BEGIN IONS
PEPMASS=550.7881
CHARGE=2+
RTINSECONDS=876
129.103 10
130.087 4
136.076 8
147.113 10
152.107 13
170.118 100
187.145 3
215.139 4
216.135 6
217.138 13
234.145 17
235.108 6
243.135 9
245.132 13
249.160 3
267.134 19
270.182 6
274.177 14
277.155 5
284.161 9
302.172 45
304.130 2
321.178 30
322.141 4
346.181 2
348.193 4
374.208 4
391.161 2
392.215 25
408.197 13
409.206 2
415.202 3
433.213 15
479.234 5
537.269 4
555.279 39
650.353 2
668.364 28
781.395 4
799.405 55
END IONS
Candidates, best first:
  SK(+86.04)MIYASSK [0.90]
Theoretical neutral mass: 1099.5583 Da; Precursor error: +3.0 ppm; Matched intensity: 72%; Cleavages seen: 7 of 8; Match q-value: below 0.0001; Order taken from the database: S1-K2
Fragment assignments:
ion	m/z
y1-H2O	129.103
y1-NH3	130.087
immonium Y	136.076
y1	147.113
y2-H2O	216.135
internal-MI-CO	217.138
y2	234.145
internal-YA	235.108
internal-MI	245.132
internal-IY-CO	249.160
a2	274.177
internal-IY	277.155
b2-H2O	284.161
b2	302.172
internal-YAS-H2O	304.130
y3	321.178
internal-YAS	322.141
b5-H2O++	346.181
internal-IYA	348.193
y4-H2O	374.208
y4	392.215
internal-MIY	408.197
b3-H2O	415.202
b3	433.213
internal-MIYA	479.234
y5-H2O	537.269
y5	555.279
y6-H2O	650.353
y6	668.364
y7-H2O	781.395
y7	799.405

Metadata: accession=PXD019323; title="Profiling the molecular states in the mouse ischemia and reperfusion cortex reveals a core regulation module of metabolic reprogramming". The sample originates from Mus musculus. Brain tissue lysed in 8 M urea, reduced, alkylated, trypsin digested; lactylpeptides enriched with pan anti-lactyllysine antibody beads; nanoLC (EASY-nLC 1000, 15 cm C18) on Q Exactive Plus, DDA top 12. The protease used was trypsin. Spectra from Q Exactive Plus, fragmentation method HCD.